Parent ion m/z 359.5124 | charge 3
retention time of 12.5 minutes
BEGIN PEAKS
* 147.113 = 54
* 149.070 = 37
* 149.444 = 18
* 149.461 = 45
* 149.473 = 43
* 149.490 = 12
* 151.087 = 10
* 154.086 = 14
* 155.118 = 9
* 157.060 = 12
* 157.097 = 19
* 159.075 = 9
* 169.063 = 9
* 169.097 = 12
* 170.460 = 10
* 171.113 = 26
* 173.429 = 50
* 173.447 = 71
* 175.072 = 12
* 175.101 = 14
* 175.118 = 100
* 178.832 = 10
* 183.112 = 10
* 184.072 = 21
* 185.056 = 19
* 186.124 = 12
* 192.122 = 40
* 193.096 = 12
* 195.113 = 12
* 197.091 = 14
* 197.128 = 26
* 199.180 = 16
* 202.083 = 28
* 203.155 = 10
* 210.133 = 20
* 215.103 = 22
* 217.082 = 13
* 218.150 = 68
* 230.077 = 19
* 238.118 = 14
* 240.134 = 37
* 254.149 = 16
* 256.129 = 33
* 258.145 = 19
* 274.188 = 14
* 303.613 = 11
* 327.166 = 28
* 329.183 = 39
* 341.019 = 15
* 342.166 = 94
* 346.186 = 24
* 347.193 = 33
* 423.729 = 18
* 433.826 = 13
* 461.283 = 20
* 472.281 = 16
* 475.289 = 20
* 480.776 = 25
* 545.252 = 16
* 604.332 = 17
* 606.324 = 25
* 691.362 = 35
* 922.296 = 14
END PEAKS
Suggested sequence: GVNDSEKEAK
Probability: 0.99
Lower-ranked matches: none close
Calculated monoisotopic mass: 1075.5146 Da | Cleavages seen: 7 of 9 | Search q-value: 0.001
Peak assignments:
147.11	y1
157.10	b2
218.15	y2
329.18	y3-H2O
346.19	y6 2+
347.19	y3
475.29	y4
604.33	y5
691.36	y6

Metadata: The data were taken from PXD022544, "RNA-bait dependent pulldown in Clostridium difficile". Sampled organism(s): Clostridioides difficile 630. Conditions of this sample: strain: 630; material: cell lysate; extract: RNA-bait pull-down eluate (streptavidin beads). The digest was prepared with trypsin. Instrument = Orbitrap Fusion; fragmentation = HCD.